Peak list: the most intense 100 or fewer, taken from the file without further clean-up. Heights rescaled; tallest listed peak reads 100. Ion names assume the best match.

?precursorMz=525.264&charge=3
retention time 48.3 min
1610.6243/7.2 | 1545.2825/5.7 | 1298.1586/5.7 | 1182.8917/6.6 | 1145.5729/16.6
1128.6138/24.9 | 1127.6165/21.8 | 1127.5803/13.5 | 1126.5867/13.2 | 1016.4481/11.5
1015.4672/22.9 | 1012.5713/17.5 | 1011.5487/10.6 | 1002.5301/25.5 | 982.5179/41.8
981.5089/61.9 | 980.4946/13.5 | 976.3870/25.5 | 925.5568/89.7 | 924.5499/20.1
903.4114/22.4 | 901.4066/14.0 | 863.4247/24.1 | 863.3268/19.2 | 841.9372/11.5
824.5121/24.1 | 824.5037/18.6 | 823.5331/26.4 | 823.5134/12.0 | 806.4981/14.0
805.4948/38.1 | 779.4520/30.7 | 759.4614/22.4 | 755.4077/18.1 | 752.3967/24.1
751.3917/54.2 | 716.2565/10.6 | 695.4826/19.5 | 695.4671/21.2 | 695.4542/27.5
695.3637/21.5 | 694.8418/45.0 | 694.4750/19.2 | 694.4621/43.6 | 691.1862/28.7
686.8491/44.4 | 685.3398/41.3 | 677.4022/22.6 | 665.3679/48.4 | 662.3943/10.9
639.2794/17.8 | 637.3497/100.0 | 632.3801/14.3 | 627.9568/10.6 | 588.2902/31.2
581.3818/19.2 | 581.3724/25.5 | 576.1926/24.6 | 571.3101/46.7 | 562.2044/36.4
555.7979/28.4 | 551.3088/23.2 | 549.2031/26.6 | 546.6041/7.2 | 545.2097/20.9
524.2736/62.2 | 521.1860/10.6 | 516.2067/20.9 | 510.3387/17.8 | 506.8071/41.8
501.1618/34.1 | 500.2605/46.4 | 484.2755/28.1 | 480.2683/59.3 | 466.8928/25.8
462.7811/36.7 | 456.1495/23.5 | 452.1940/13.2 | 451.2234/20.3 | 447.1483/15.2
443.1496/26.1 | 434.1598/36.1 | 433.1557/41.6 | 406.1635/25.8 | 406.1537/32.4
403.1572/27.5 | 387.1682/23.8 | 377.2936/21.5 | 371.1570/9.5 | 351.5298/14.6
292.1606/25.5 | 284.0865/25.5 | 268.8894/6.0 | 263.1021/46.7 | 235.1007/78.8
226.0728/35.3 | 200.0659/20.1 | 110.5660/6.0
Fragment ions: 510.3387 y4 | 581.3724 y5 | 694.4621 y6 | 823.5134 y7 | 924.5499 y8 | 462.7811 y8(2+) | 637.3497 y11(2+) | 805.4948 y7-H2O | 284.0865 b3-NH3 | 545.2097 b5-H2O | 976.3870 b9-NH3 | 806.4981 y7-H2O M+1
ID: GQDFDSTEIAHLLK (strong)
Matched intensity: 14% | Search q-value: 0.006 | Protein: Tetratricopeptide repeat protein (NEF87_004398, A0ABY6HX55) | Position in protein: 306-319 | Observed mass: 1572.770 Da | Order not fixed by the main ion series: G1-D3, F4-S6, H11-K14

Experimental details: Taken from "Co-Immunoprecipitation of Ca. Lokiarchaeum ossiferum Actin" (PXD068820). The sample derives from Candidatus Lokiarchaeum ossiferum. The study asks which proteins interact with the archaeal actin homologue (Lokiactin) in the Asgard archaeon Candidatus Lokiarchaeum ossiferum, as part of work on actin-dependent protrusion dynamics and crawling motility. Formaldehyde-crosslinked enrichment cultures were lysed, and Lokiactin complexes were immunoprecipitated with an anti-Lokiactin antibody, with IgG beads as the negative control, in replicate pull-downs. The protein sample was treated with trypsin for digestion. MS/MS acquired on timsTOF HT.